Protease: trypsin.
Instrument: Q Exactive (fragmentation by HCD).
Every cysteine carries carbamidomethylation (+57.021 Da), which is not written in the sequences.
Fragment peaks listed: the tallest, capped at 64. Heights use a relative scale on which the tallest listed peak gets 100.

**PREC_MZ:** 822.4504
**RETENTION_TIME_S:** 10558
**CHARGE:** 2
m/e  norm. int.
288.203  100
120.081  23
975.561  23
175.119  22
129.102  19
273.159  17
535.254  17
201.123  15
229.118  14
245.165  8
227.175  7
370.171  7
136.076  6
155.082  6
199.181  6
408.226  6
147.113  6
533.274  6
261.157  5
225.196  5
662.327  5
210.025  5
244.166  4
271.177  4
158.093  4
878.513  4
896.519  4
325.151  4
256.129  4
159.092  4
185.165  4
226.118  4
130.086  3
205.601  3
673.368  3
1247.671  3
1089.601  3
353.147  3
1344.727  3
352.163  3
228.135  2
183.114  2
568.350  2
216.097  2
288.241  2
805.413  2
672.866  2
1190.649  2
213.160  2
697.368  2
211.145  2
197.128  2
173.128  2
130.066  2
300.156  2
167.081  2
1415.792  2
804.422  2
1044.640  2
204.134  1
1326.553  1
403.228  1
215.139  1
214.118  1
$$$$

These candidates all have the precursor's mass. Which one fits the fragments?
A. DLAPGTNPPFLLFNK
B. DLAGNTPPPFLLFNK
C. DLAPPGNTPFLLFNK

Answer: A (DLAPGTNPPFLLFNK). Matches (b and y ions) = 13 for A, 10 for B and 10 for C.

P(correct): 90%
Identified fragments:
* 120.081 = imm. F
* 129.102 = y1-H2O
* 130.086 = y1-NH3
* 147.113 = y1
* 201.123 = a2
* 226.118 = internal APG
* 229.118 = b2
* 256.129 = internal PGT
* 261.157 = y2
* 300.156 = b3
* 370.171 = internal PGTN
* 408.226 = y3
* 568.350 = internal PPFLL
* 672.866 = y12++
* 878.513 = y7
* 975.561 = y8
* 1089.601 = y9
* 1190.649 = y10
* 1247.671 = y11
* 1344.727 = y12
* 1415.792 = y13